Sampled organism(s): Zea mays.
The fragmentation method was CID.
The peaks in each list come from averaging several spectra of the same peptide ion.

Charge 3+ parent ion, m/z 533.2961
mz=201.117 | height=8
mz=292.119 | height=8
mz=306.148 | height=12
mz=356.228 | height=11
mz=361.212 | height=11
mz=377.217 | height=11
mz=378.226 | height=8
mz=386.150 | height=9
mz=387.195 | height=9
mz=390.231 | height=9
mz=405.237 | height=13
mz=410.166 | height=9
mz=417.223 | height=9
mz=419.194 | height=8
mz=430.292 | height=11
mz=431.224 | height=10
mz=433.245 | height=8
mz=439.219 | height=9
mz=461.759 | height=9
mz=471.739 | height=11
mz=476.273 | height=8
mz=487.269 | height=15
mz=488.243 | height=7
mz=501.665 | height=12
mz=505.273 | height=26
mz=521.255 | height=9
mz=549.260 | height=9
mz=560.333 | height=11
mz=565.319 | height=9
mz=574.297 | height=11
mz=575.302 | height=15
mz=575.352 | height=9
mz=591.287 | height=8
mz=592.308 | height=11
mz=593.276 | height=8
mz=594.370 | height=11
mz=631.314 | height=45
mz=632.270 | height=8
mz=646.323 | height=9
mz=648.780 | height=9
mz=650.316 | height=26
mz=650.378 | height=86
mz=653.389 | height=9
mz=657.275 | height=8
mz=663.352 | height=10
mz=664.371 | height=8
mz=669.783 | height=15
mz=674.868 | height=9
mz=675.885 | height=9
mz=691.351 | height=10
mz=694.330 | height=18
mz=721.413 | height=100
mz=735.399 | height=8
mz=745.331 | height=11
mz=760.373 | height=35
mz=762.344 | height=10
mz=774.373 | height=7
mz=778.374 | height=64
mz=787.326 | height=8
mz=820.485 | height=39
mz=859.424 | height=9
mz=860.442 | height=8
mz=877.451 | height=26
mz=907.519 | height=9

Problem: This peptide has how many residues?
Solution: It has 14 residues.

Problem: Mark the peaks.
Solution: {"y_4": 430.292, "y_6": 650.378, "y_7": 721.413, "y_7++": 361.212, "y_8": 820.485, "y_9": 907.519, "y_13++": 735.399, "b_4": 505.273, "b_5": 691.351, "b_6": 778.374, "b_7": 877.451, "b_7++": 439.219, "y_2-NH3": 201.117, "b_3-NH3": 387.195, "b_4-H2O": 487.269, "b_4-NH3": 488.243, "b_6-H2O": 760.373, "b_7-H2O": 859.424, "b_7-NH3": 860.442, "a_5": 663.352, "int. GYLV": 433.245}

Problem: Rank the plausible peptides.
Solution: KFQTWSVAGYLVAK
Conf.: 99%